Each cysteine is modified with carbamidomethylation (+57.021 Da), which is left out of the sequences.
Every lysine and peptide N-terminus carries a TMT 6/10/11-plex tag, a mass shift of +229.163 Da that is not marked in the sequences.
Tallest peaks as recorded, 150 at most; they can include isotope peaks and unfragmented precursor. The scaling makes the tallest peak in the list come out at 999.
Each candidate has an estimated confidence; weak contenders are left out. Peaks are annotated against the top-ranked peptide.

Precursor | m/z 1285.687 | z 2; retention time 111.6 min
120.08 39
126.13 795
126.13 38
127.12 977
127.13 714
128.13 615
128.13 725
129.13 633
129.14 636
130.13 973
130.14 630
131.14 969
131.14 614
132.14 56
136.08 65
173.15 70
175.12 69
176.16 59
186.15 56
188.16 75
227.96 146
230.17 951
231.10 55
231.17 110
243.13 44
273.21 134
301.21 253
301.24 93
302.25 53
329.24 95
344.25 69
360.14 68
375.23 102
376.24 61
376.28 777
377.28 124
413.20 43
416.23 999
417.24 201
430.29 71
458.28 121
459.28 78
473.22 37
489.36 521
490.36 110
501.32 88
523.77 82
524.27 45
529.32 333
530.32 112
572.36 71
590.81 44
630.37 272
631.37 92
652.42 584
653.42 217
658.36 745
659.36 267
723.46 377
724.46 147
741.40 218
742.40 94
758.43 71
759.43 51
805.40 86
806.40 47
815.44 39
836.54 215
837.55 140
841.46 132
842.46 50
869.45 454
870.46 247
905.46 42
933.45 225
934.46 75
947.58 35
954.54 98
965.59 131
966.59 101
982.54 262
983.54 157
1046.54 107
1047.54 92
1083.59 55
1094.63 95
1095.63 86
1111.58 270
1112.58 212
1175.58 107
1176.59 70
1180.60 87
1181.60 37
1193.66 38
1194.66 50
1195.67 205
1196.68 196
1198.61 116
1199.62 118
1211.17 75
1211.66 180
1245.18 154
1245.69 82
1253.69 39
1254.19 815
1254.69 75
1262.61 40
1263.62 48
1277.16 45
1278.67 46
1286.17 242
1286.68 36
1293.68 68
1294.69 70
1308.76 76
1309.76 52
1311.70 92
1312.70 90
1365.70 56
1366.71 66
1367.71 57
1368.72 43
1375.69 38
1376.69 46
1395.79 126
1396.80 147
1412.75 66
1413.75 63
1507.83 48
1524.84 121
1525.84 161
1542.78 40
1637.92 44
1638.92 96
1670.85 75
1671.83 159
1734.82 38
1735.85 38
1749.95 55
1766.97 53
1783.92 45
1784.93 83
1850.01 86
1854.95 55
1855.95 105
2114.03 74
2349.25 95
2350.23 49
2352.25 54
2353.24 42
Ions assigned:
mz,ion
126.13,reporter ion
126.13,reporter ion
127.12,reporter ion
127.13,reporter ion
128.13,reporter ion
128.13,reporter ion
129.13,reporter ion
129.14,reporter ion
130.13,reporter ion
130.14,reporter ion
131.14,reporter ion
131.14,reporter ion
132.14,reporter ion isotope
136.08,Y immonium
230.17,cleaved tag
231.10,internal TE
231.17,cleaved tag isotope
243.13,internal LE
273.21,a1
301.21,b1
360.14,internal TEE
376.28,y1
377.28,y1 isotope
416.23,b2
417.24,b2 isotope
473.22,internal LTEE
489.36,y2
490.36,y2 isotope
501.32,a3
529.32,b3
530.32,b3 isotope
630.37,a4
631.37,a4 isotope
652.42,y3
653.42,y3 isotope
658.36,b4
659.36,b4 isotope
723.46,y4
724.46,y4 isotope
741.40,b5-CH4SO
742.40,b5-CH4SO isotope
805.40,b5
806.40,b5 isotope
836.54,y5
837.55,y5 isotope
869.45,b6-CH4SO
870.46,b6-CH4SO isotope
905.46,a6
933.45,b6
934.46,b6 isotope
947.58,y6-H2O
965.59,y6
966.59,y6 isotope
982.54,b7-CH4SO
983.54,b7-CH4SO isotope
1046.54,b7
1047.54,b7 isotope
1094.63,y7
1111.58,b8-CH4SO
1112.58,b8-CH4SO isotope
1175.58,b8
1176.59,b8 isotope
1195.67,y8
1196.68,y8 isotope
1198.61,b9-CH4SO
1199.62,b9-CH4SO isotope
1253.69,p-CH4SO^2+
1262.61,b9
1263.62,b9 isotope
1277.16,p-NH3^2+
1308.76,y9
1309.76,y9 isotope
1311.70,b10-CH4SO
1312.70,b10-CH4SO isotope
1375.69,b10
1376.69,b10 isotope
1395.79,y10
1396.80,y10 isotope
1412.75,b11-CH4SO
1413.75,b11-CH4SO isotope
1524.84,y11
1525.84,y11 isotope
1637.92,y12
1734.82,b13
1783.92,b14-CH4SO
1784.93,b14-CH4SO isotope
1854.95,b15-CH4SO
1855.95,b15-CH4SO isotope
Putative peptide: ADLEM[+15.9949]QIESLTEELAYLK (confidence 99%)
Modified residues: oxidation on M5 | Chemical formula: C108[13C]8H190N22[15N]2O38S | Bond coverage: 17 of 17 | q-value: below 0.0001 | Precursor neutral mass: 2569.359 Da | Residues whose order the peaks leave open: none

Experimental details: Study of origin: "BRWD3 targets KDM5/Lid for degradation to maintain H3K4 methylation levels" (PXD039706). Biological source: Drosophila melanogaster. Experimental condition: material: embryos; time: 18-24 h after egg laying; extract: anti-HA immunoprecipitation; mixed conditions: BRWD3-HA IP and Oregon-R control IP, 3 replicates each. The peptides result from digestion with trypsin. Peptides were fragmented with HCD and the spectra were recorded on Orbitrap Fusion.